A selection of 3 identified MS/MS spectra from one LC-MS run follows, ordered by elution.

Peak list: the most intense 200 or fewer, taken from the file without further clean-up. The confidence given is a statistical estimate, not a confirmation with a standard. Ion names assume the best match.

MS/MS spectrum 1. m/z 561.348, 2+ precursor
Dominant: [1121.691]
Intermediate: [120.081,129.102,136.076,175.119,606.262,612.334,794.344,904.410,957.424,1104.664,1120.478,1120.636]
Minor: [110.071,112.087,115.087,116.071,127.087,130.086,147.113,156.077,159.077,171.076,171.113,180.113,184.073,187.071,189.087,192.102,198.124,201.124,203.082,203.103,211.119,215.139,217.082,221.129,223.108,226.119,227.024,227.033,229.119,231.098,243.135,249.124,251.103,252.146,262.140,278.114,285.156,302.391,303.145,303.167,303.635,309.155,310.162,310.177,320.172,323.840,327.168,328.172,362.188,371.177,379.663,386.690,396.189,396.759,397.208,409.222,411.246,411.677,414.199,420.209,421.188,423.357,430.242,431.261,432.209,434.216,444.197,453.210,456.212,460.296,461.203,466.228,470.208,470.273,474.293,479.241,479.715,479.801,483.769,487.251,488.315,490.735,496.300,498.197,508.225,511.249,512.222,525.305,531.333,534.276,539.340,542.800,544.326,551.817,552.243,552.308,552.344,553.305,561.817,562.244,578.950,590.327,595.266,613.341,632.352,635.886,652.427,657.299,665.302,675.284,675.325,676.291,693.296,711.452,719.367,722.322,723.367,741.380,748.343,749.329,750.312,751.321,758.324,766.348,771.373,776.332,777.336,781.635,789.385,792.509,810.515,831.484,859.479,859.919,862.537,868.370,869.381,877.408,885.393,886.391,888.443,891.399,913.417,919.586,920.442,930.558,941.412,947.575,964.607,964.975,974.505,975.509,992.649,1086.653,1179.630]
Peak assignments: 175.119 y1, 411.246 y3, 539.340 y4, 652.427 y5, 992.649 y8, 243.135 b2, 470.273 b4, 711.452 b6, 810.515 b7, 947.575 b8, 474.293 b8 2+, 862.537 y7-NH3, 488.315 y8-NH3 2+, 792.509 b7-H2O, 396.759 b7-H2O 2+, 930.558 b8-NH3, 215.139 a2, 919.586 a8, 552.344 precursor-H2O 2+, 1121.691 precursor, 110.071 imm. H, 112.087 imm. R-NH3
Top candidate: ELARLKVHR
Confidence in the match: 90%
Bonds covered: 7 of 8 | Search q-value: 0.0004 | From protein: 28S rRNA (cytosine-C(5))-methyltransferase (NSUN5, Q96P11) | Species: Homo sapiens

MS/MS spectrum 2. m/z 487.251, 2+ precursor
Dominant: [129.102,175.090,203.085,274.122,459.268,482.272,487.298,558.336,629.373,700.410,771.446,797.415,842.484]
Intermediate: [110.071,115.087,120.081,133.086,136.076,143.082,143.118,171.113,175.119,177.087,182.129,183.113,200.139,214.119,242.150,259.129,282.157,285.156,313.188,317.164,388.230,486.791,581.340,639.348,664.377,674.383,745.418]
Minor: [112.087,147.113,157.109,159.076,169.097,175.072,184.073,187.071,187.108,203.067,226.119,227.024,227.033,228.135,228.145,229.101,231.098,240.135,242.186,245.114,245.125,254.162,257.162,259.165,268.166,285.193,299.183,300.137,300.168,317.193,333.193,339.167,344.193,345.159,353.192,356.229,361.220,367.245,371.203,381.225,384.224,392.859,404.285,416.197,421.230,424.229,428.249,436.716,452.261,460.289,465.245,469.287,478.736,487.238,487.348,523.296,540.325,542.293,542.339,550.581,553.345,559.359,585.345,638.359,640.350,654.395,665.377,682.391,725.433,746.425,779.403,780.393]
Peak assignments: 177.087 y2, 254.162 b2, 367.245 b3, 482.272 b4, 581.340 b5, 682.391 b6, 797.415 b7, 159.076 y2-H2O, 465.245 b4-NH3, 664.377 b6-H2O, 779.403 b7-H2O, 780.393 b7-NH3, 553.345 a5, 654.395 a6, 478.736 precursor-NH3 2+, 112.087 imm. R-NH3, 665.377 b6-H2O isotope
Top candidate: RPLDVTDSA
Confidence in the match: 90%
Bonds covered: 6 of 8 | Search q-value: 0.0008 | From protein: Histone deacetylase 4 (HDAC4, P56524) | Species: Homo sapiens

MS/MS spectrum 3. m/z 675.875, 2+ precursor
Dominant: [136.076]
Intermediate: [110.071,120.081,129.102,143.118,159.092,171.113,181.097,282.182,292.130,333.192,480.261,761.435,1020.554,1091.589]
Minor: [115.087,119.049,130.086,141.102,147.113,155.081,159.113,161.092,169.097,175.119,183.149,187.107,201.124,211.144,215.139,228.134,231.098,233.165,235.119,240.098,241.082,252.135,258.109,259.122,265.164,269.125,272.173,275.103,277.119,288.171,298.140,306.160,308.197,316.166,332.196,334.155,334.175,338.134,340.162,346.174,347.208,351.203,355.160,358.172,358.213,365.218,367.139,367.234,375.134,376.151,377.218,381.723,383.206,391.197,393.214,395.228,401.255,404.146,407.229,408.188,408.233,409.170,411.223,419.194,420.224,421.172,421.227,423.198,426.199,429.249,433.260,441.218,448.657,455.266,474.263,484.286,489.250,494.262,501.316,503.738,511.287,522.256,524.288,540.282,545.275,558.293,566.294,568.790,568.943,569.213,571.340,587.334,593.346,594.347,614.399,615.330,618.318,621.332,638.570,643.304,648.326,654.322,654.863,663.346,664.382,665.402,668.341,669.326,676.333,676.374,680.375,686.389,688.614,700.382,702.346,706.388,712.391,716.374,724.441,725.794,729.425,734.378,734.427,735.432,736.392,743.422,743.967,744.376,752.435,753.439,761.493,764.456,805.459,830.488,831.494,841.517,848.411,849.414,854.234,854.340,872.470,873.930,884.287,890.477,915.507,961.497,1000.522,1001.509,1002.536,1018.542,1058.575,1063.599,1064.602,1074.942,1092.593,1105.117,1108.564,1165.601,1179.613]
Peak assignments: 161.092 y2, 358.213 b3, 455.266 b4, 665.402 b6, 752.435 b7, 1020.554 b11, 1091.589 b12, 668.341 y9-H2O, 734.427 b7-H2O, 1002.536 b11-H2O, 724.441 a7, 1063.599 a12, 120.081 imm. F, 735.432 b7-H2O isotope, 753.439 b7 isotope, 1064.602 a12 isotope, 1092.593 b12 isotope
Top candidate: FPLPPLSPGGGAVAA
Confidence in the match: 90%
Bonds covered: 7 of 14 | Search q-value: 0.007 | From protein: SWI/SNF-related matrix-associated actin-dependent regulator of chromatin subfamily D member 2 (SMARCD2, Q92925) | Species: Homo sapiens

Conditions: The biological material was derived from Homo sapiens. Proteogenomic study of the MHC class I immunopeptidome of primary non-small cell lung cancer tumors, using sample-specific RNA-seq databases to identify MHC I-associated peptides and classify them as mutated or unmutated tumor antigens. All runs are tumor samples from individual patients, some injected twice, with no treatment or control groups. The sample: material: lung tumor tissue; clinical group: non-small cell lung carcinoma; extract: MHC class I immunoprecipitation (W6/32), eluted peptides. Sample preparation did not include digestion with a protease. Acquired on orbitrap.